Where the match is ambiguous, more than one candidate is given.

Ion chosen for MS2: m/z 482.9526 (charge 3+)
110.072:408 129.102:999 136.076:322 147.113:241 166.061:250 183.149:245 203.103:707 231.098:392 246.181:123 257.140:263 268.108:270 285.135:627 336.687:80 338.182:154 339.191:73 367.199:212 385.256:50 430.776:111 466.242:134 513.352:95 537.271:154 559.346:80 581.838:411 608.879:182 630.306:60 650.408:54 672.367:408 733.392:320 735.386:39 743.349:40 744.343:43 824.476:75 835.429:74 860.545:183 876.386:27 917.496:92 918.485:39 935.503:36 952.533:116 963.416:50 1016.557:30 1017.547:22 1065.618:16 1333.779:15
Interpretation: TEVEKPLHKLPR, 99%
Mods: none
Elemental formula: C65H111N19O18
Precursor mass error: +0.4 ppm
Protein match: Decapping nuclease (Dxo, G3UX82)
Protein positions: 13-24
Measured neutral mass: 1445.836 Da
Order not shown by the fragments: T1-E2, E4-K5, P6-L7, L10-R12
Matched peaks: {"385.256": "y3", "513.352": "y4", "650.408": "y5", "860.545": "y7", "430.776": "y7^2+", "559.346": "y9^2+", "608.879": "y10^2+", "231.098": "b2", "203.103": "a2", "110.072": "imm H"}

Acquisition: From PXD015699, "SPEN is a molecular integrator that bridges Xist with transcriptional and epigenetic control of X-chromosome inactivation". The analysed material came from Mus musculus. Sample details: material: nuclear extract; extract: GFP-trap immunoprecipitate. The peptides come from proteins digested with trypsin. The mass spectrometer used was Q Exactive HF-X, with HCD as the fragmentation method.